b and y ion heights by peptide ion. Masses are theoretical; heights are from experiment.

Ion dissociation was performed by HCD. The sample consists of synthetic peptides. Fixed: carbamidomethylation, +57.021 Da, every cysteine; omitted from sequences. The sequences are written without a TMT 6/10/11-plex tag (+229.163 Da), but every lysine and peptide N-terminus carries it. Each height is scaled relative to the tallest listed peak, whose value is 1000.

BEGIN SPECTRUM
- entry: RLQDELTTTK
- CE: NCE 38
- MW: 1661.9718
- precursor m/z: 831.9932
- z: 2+
mz,Height,Ion
376.276,580,y1
386.271,290,b1
436.245,50,b5 2+
477.323,200,y2
543.311,60,b7 2+
578.371,200,y3
627.414,120,b3
679.419,110,y4
742.441,1000,b4
792.503,160,y5
871.484,150,b5
921.545,380,y6
1036.572,90,y7
1277.715,90,y9
1287.711,60,b9
END SPECTRUM

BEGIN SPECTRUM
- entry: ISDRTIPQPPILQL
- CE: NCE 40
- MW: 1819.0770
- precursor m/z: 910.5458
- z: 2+
mz,Height,Ion
132.102,70,y1
260.160,60,y2
343.254,190,b1
430.286,60,b2
506.803,160,b7 2+
545.313,280,b3
570.832,1000,b8 2+
583.381,290,y5
619.359,980,b9 2+
667.885,580,b10 2+
680.434,380,y6
701.414,100,b4
724.427,280,b11 2+
802.462,100,b5
915.546,100,b6
1012.599,90,b7
1140.657,380,b8
END SPECTRUM

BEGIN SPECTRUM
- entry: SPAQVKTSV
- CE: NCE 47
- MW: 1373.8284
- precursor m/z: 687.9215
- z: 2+
mz,Height,Ion
205.118,30,y2
317.202,1000,b1
414.255,60,b2
485.292,300,b3
535.342,60,b6 2+
585.866,20,b7 2+
613.351,630,b4
663.424,340,y4
712.419,160,b5
762.492,120,y5
890.551,50,y6
961.588,40,y7
1058.641,100,y8
END SPECTRUM

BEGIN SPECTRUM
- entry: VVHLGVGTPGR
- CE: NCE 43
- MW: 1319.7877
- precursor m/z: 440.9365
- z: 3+
mz,Height,Ion
175.119,100,y1
283.187,190,b3 2+
329.193,150,y3
329.239,620,b1
368.239,60,b5 2+
428.307,1000,b2
487.262,160,y5
565.366,260,b3
586.331,60,y6
643.352,270,y7
756.436,50,y8
END SPECTRUM

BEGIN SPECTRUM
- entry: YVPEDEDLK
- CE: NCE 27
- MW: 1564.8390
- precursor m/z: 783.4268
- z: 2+
mz,Height,Ion
376.276,120,y1
393.234,420,b1
489.360,530,y2
492.302,1000,b2
537.779,60,y7 2+
587.314,40,y8 2+
604.387,60,y3
718.397,50,b4
733.429,260,y4
833.424,230,b5
848.456,60,y5
962.467,40,b6
977.499,10,y6
1074.552,750,y7
1077.494,270,b7
1173.620,120,y8
1190.578,50,b8
END SPECTRUM

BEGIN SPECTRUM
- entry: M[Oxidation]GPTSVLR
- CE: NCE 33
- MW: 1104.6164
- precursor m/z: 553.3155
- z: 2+
mz,Height,Ion
175.119,1000,y1
288.203,40,y2
377.206,170,b1
387.271,50,y3
434.227,50,b2
474.303,80,y4
632.328,50,b4
672.404,80,y6
719.360,130,b5
729.425,380,y7
818.428,260,b6
931.512,160,b7
END SPECTRUM

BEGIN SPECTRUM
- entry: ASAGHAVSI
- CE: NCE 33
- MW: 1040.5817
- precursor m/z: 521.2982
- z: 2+
mz,Height,Ion
110.071,60,immonium H
219.134,50,y2
327.182,790,b5 2+
327.682,220,y7 2+
362.701,1000,b6 2+
412.235,280,b7 2+
455.751,130,b8 2+
516.298,120,b4
653.357,60,b5
654.357,20,y7
724.394,50,b6
823.462,10,b7
END SPECTRUM

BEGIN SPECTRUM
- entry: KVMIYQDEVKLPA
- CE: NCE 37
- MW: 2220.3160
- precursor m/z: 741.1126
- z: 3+
mz,Height,Ion
187.108,340,y2
294.218,160,b1 2+
300.192,40,y3
343.752,370,b2 2+
409.272,1000,b3 2+
465.814,450,b4 2+
547.346,210,b5 2+
587.428,130,b1
611.375,120,b6 2+
657.450,100,y4
668.889,380,b7 2+
686.497,80,b2
733.410,220,b8 2+
756.518,50,y5
782.944,50,b9 2+
817.537,130,b3
885.561,40,y6
930.621,90,b4
961.573,40,b10 2+
1000.588,50,y7
1018.115,10,b11 2+
1093.684,40,b5
1128.646,20,y8
1221.743,10,b6
1291.710,20,y9
1336.770,30,b7
1465.812,20,b8
END SPECTRUM